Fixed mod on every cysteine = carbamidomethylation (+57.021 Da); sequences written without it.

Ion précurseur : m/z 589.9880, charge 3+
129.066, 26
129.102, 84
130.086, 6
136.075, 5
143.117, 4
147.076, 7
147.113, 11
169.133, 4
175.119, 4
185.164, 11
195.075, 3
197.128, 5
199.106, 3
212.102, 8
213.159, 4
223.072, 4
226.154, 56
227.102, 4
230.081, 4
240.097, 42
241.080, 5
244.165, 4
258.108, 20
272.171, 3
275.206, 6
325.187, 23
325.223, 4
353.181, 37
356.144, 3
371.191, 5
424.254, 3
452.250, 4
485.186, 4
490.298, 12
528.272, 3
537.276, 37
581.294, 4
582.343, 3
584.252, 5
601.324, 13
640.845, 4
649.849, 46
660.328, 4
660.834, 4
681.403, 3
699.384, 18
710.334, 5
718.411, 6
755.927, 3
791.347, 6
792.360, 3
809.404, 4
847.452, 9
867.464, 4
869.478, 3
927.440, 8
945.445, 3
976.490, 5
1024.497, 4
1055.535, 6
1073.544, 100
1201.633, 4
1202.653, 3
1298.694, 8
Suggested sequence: EQIVPKPEEEVSQKK (confidence 99%)
Modified residues: none
Chemical formula: C77H130N20O27
Theoretical neutral mass: 1766.9414 Da
Intensity explained: 80%
Bond coverage: 11 of 14
From protein: Large ribosomal subunit protein uL22 (rpl17, Q7T1K0)
Protein positions: 154-168
Protein's organism: Danio rerio
Residues whose order the peaks leave open: E1-Q2, E10-V11, S12-Q13
Interpreted peaks: y1-H2O at 129.10; y1-NH3 at 130.09; y1 at 147.11; int(VP-CO) at 169.13; int(IV-CO) at 185.16; int(VP) at 197.13; int(PE-CO) at 199.11; int(IV) at 213.16; int(PK) at 226.15; int(PE) at 227.10; b2-H2O at 240.10; b2-NH3 at 241.08; b2 at 258.11; y2 at 275.21; int(VPK) at 325.22; b3-H2O at 353.18; int(PEE) at 356.14; b3 at 371.19; b4-H2O at 452.25; int(PEEE) at 485.19; y4 at 490.30; y9-H2O 2+ at 528.27; y9 2+ at 537.28; b10-H2O 2+ at 581.29; int(PEEEV) at 584.25; y10 2+ at 601.32; y11-H2O 2+ at 640.85; y11 2+ at 649.85; y12 2+ at 699.38; int(PKPEEE) at 710.33; y6 at 718.41; y13 2+ at 755.93; y7 at 847.45; y8 at 976.49; y9-H2O at 1055.54; y9 at 1073.54; y10 at 1201.63; y11 at 1298.69

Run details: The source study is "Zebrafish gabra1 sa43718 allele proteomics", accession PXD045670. The sample was obtained from Danio rerio. TCA precipitation, PreOmics iST tryptic digestion, C18 nanoLC (180 min gradient), Q Exactive Plus DDA top10 positive mode, label-free spectral counts. The sample: material: whole brain homogenate. The peptides result from digestion with trypsin.